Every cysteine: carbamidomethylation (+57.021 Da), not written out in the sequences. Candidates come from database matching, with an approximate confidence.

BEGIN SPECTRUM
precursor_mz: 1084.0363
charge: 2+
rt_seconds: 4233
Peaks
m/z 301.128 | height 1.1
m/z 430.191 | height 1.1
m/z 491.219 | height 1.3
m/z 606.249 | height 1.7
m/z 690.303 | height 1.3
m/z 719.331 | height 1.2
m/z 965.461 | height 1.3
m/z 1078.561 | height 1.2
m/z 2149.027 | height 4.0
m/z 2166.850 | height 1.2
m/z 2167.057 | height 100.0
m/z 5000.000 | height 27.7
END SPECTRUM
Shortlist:
- HYFQNTQAIVYVIDANDR - 60%
Precursor neutral mass: 2166.058 Da
Peak labels: 301.128 [b2]; 430.191 [b3-H2O]; 690.303 [b5]; 965.461 [y8]; 2167.057 [precursor]

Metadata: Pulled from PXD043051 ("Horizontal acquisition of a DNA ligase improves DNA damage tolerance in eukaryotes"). Taxon: Adineta vaga. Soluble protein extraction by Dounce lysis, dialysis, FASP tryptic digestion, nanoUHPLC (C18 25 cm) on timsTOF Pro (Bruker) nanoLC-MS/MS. Sample details: material: whole animal soluble protein extract. Enzymatic digestion was performed using trypsin. MS used: timsTOF Pro.